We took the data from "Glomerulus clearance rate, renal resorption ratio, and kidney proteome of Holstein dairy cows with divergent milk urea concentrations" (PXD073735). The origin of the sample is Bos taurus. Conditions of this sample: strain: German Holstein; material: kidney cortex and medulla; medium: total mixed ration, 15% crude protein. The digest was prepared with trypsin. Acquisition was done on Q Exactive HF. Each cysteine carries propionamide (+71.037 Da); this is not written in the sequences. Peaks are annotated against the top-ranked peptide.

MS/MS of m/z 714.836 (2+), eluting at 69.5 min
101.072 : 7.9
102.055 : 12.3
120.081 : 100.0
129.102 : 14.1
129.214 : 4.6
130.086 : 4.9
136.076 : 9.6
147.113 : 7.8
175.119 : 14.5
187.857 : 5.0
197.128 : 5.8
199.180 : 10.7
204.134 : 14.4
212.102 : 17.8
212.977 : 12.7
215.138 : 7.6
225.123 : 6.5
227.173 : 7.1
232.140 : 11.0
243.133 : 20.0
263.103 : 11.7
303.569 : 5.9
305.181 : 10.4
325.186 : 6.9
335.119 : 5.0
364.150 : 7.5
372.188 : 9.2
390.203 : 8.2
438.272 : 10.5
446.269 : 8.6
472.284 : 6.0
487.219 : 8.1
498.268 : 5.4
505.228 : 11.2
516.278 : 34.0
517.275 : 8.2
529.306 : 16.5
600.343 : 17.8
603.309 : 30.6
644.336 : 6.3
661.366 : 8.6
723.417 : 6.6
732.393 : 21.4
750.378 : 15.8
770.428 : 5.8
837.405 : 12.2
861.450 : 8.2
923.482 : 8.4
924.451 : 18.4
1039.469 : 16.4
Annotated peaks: Imm-F 120.081 | y1-H2O 129.102 | y1-NH3 130.086 | y1 147.113 | y2 204.134 | PN internal 212.102 | a2 215.138 | b2-H2O 225.123 | b2 243.133 | FD internal 263.103 | y3 305.181 | TFD internal 364.150 | b3-H2O 372.188 | b3 390.203 | b4-H2O 487.219 | y5-H2O 498.268 | b4 505.228 | y5 516.278 | y6 603.309 | y7 750.378 | y8 837.405 | y9 924.451 | y10 1039.469
Proposed peptide: (+27.99)-LTFDSSFSPNTGK
Estimated probability: 85%
Modified residues: formylation on the N-terminus; Chemical formula: C63H93N15O23; Monoisotopic mass: 1427.6569 Da; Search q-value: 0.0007; Measured neutral mass: 1427.657 Da